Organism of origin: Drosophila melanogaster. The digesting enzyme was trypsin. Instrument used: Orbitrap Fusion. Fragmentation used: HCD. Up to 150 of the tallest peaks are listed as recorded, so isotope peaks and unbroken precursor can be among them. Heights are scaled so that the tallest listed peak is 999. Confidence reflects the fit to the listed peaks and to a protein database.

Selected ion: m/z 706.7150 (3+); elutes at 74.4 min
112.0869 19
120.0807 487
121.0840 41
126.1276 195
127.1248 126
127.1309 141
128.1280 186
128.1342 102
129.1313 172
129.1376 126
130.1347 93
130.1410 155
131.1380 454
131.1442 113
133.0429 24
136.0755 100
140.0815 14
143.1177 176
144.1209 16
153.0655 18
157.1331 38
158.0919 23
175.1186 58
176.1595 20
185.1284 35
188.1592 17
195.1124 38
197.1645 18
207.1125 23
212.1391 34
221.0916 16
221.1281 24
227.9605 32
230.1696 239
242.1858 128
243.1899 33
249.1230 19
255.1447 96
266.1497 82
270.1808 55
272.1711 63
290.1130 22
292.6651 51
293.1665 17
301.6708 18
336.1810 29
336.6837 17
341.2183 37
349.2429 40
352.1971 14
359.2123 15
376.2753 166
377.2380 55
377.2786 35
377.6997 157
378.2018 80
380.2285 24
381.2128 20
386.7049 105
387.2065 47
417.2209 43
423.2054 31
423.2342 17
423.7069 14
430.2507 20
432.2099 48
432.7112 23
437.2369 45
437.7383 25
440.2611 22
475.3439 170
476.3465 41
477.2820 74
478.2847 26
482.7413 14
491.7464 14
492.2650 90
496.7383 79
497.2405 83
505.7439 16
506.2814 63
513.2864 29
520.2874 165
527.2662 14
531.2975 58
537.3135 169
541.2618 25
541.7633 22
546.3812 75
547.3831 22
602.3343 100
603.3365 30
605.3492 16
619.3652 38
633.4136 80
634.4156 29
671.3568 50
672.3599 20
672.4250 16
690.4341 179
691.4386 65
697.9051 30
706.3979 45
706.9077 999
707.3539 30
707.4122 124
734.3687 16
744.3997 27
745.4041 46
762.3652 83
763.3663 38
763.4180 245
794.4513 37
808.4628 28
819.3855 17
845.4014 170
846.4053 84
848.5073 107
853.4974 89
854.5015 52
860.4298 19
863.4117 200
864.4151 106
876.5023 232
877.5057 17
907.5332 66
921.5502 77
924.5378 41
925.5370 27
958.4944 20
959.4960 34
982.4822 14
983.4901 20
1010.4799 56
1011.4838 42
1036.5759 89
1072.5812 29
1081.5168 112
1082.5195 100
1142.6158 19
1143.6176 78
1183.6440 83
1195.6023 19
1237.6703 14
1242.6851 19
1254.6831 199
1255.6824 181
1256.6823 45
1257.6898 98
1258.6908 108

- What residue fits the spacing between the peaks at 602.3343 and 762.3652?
  The separation is 160.0309, consistent with cysteine (C) with carbamidomethylation at residue mass 160.0306.

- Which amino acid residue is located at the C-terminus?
  Lysine, K.

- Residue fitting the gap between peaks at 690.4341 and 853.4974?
  The spacing comes out at 163.0633. That corresponds to tyrosine (Y), residue mass 163.0633.

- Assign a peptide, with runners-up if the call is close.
  [TMT6plex]-EATAC[Carbamidomethyl]TFALAYGSAVK[TMT6plex] (prob. 99%)

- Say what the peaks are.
  376.2753 = y1 +K[TMT6plex] | 475.3439 = y2 +V | 546.3812 = y3 +A | 633.4136 = y4 +S | 690.4341 = y5 +G | 853.4974 = y6 +Y | 924.5378 = y7 +A | 359.2123 = b1 +[TMT6plex]-E | 430.2507 = b2 +A | 531.2975 = b3 +T | 602.3343 = b4 +A | 762.3652 = b5 +C[Carbamidomethyl] | 863.4117 = b6 +T | 1010.4799 = b7 +F | 1081.5168 = b8 +A | 672.4250 = y5-H2O | 619.3652 = y10-H2O++ | 513.2864 = b3-H2O | 845.4014 = b6-H2O | 734.3687 = a5 | 982.4822 = a7 | 120.0807 = imm(F) | 133.0429 = imm(C(cam)) | 136.0755 = imm(Y) | 230.1696 = intact tag | 126.1276 = reporter ion | 127.1248 = reporter ion | 127.1309 = reporter ion | 128.1280 = reporter ion | 128.1342 = reporter ion | 129.1313 = reporter ion | 129.1376 = reporter ion | 130.1347 = reporter ion | 130.1410 = reporter ion | 131.1380 = reporter ion | 131.1442 = reporter ion | 121.0840 = imm(F) iso1 | 377.2786 = y1 iso1 | 476.3465 = y2 iso1 | 547.3831 = y3 iso1 | 603.3365 = b4 iso1 | 634.4156 = y4 iso1 | 691.4386 = y5 iso1 | 763.3663 = b5 iso1 | 846.4053 = b6-H2O iso1 | 854.5015 = y6 iso1 | 864.4151 = b6 iso1 | 925.5370 = y7 iso1 | 1011.4838 = b7 iso1 | 1082.5195 = b8 iso1